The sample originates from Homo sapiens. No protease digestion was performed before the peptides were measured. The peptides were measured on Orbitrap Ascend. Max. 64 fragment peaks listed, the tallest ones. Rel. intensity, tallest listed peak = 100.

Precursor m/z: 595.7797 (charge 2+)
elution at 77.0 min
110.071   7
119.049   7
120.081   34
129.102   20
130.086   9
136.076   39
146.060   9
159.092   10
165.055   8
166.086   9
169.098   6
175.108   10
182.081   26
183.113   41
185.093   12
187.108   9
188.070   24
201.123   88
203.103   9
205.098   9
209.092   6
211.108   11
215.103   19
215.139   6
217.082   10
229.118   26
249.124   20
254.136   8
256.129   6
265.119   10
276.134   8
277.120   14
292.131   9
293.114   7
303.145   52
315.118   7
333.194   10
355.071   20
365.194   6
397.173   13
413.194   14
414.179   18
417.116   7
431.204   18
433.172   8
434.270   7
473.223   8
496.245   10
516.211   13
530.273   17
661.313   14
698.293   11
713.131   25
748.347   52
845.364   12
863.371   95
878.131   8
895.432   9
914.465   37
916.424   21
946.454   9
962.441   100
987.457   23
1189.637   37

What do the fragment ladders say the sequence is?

The uncharged mass of the precursor at m/z 595.7797 (2+) is 1189.545 Da.

y-ion ladder, read starting at the C-terminus, from H2O plus a proton (19.018):
y1 166.086: +147.068 = F
y2 303.145: +137.059 = H
y3 431.204: +128.059 = Q
y4 530.273: +99.069 = V
y5 661.313: +131.040 = M
y6 748.347: +87.034 = S
y7 863.371: +115.024 = D
y8 962.441: +99.070 = V
Remaining mass between the last y ion and MH+: 228.11 = a gap consistent with D + L/I, or E + V, or M + P

Putting the steps together: (228.11 Da)VDSMVQHF. This is not a full sequence.

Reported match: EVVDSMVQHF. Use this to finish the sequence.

228.11 = EV (calculated 228.111)
Peptide mass: 1189.544 Da (calculated).

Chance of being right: 99%
Peaks accounted for: 110.071 H immonium | 120.081 F immonium | 166.086 y1 | 187.108 VD-CO internal | 201.123 a2 | 211.108 b2-H2O | 215.103 VD internal | 229.118 b2 | 303.145 y2 | 365.194 VQH internal | 413.194 y3-H2O | 414.179 y3-NH3 | 431.204 y3 | 433.172 VDSM internal | 530.273 y4 | 661.313 y5 | 748.347 y6 | 845.364 y7-H2O | 863.371 y7 | 962.441 y8